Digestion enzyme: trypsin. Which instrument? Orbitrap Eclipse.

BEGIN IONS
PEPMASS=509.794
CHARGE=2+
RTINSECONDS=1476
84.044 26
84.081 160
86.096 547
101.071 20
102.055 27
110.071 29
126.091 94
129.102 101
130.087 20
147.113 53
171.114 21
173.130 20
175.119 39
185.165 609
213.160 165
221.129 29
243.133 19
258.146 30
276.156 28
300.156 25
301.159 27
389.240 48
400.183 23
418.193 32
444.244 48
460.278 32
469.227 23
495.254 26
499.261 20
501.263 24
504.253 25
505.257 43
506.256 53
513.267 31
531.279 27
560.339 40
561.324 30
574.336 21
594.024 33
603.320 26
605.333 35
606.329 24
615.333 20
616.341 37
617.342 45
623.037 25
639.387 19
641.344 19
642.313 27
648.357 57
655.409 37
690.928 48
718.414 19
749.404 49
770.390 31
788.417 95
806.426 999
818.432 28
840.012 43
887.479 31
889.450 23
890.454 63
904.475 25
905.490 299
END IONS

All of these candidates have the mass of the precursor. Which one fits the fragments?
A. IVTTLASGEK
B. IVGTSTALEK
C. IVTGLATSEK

Option B: IVGTSTALEK.

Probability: 99%
Ion assignments: 84.044 imm. E-H2O, 84.081 imm. K-NH3, 86.096 imm. L/I, 102.055 imm. E, 129.102 y1-H2O, 130.087 y1-NH3, 147.113 y1, 185.165 a2, 213.160 b2, 243.133 LE internal, 258.146 y2-H2O, 276.156 y2, 389.240 y3, 444.244 y9-H2O++, 460.278 y4, 561.324 y5, 648.357 y6, 749.404 y7, 788.417 y8-H2O, 806.426 y8, 887.479 y9-H2O, 905.490 y9